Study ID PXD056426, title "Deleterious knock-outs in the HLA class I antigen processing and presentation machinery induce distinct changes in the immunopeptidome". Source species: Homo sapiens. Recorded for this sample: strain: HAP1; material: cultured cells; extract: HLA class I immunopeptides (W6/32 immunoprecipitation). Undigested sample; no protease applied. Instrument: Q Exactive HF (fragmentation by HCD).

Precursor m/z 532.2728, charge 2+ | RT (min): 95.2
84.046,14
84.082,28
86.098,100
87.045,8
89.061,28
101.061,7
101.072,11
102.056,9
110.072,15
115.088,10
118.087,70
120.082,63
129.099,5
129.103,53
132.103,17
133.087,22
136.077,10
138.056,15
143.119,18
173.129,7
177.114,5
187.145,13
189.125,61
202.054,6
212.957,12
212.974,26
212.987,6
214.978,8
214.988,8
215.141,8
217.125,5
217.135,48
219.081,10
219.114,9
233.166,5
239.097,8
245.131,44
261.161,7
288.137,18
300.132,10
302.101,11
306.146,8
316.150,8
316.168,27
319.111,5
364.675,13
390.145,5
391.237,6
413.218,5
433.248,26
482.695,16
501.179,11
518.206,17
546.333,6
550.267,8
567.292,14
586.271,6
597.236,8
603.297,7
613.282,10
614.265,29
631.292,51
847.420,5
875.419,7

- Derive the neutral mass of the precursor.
  Subtract 1.00728 from the m/z and multiply the result by 2: 1062.531 Da.

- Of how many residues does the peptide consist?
  10 residues.

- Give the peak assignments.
  118.087 y1; 189.125 y2; 433.248 y4; 546.333 y5; 219.081 b2; 390.145 b4; 518.206 b5; 631.292 b6; 875.419 b8; 501.179 b5-NH3; 567.292 b6-CH4SO; 613.282 b6-H2O; 614.265 b6-NH3; 603.297 a6; 847.420 a8; 217.135 int(PF-CO); 219.114 int(FA); 245.131 int(PF); 300.132 int(NGQ); 316.168 int(PFA); 319.111 int(M[Oxidation]NG); 413.218 int(NGQL); 84.046 immonium Q-NH3; 86.098 immonium L/I; 101.072 immonium Q; 120.082 immonium F

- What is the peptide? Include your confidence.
  AM[Oxidation]NGQLPFAV, near certain, 99%

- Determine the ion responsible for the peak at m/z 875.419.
  At m/z 875.419 the ion is b8, which denotes the first 8 residues (AMNGQLPF), charge 1+.

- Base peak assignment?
  m/z 86.098 represents immonium L/I, namely the immonium ion of leucine or isoleucine.

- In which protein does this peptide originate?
  Septin-10 (SEPTIN10, Q9P0V9), residues 252 to 261.